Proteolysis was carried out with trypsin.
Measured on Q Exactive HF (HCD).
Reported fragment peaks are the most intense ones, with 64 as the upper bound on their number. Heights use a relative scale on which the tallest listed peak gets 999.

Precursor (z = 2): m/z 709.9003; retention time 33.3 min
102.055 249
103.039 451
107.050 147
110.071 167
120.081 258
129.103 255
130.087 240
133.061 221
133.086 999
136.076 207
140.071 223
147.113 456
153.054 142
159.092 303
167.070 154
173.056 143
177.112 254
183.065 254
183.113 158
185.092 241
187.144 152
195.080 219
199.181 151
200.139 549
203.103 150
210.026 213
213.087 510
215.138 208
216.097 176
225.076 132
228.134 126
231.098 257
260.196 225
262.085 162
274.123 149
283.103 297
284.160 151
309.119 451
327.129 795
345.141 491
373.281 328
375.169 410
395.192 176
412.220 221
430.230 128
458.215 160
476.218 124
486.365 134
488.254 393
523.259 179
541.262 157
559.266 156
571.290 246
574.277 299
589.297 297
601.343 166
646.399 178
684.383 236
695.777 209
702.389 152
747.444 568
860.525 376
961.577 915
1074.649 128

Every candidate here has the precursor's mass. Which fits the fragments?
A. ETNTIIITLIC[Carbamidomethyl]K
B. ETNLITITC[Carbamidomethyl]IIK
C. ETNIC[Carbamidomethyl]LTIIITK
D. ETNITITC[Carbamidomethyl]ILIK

ETNITITC[Carbamidomethyl]ILIK, listed as D.

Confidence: 99%
Labelled peaks:
102.06,a1
129.10,y1-H2O
130.09,y1-NH3
147.11,y1
203.10,a2
213.09,b2-H2O
231.10,b2
260.20,y2
327.13,b3-H2O
345.14,b3
373.28,y3
375.17,int(ITC[Carbamidomethyl])
430.23,int(TNIT)
476.22,int(TITC[Carbamidomethyl])
486.37,y4
488.25,int(ITC[Carbamidomethyl]I)
541.26,b5-H2O
559.27,b5
646.40,y5
747.44,y6
860.53,y7
961.58,y8
1074.65,y9